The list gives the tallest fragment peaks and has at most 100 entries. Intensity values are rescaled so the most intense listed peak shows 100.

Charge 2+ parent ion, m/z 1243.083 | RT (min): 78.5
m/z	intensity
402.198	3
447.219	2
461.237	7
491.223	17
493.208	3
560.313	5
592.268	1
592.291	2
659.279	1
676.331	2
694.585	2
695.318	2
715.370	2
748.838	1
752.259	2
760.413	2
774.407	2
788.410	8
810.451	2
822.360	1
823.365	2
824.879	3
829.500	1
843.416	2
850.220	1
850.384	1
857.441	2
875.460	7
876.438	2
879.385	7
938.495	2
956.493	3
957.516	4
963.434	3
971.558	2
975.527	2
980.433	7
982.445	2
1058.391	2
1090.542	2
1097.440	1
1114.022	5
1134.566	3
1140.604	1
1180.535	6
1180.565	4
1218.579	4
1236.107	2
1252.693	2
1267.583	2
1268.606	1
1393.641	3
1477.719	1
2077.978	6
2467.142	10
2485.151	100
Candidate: LFEAVDLSVDESSLTGETTPC[Carbamidomethyl]SK [99%]
Modifications: carbamidomethylation on C21 | Bonds covered: 11 of 22 | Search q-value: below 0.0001 | Protein: Calcium-transporting ATPase type 2C member 1 (ATP2C1, P57709) | Residues: 209-231 | Measured neutral mass: 2484.151 Da | Residues the ladder does not order: L1-A4, D6-L7, V9-E11, S13-L14, E17-T18, P20-K23
Ions assigned: 447.219 = internal FEAV, 461.237 = b4, 491.223 = y4, 560.313 = b5, 592.268 = y5, 788.410 = b7, 822.360 = y7, 857.441 = b8-H2O, 875.460 = b8, 879.385 = y8, 956.493 = b9-H2O, 963.434 = y18(2+), 980.433 = y9, 1180.565 = y11, 1218.579 = b11, 1267.583 = y12, 2077.978 = y20-H2O, 2485.151 = p

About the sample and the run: The sample material stems from Bos taurus. The study compares the proteome of bovine embryos developed in vivo (recovered from superovulated, inseminated donors) with embryos produced in vitro, to assess the maternal contribution to early development. Pools of 4 grade-1 embryos at five stages (4-6 cell, 8-12 cell, morula, compact morula, blastocyst) were analysed by label-free quantitative nanoLC-MS/MS, with 3-4 pools per origin and stage. Recorded for this sample: material: pool of 4 embryos; time: 8-12 cell stage. Protease: trypsin. The data come from timsTOF.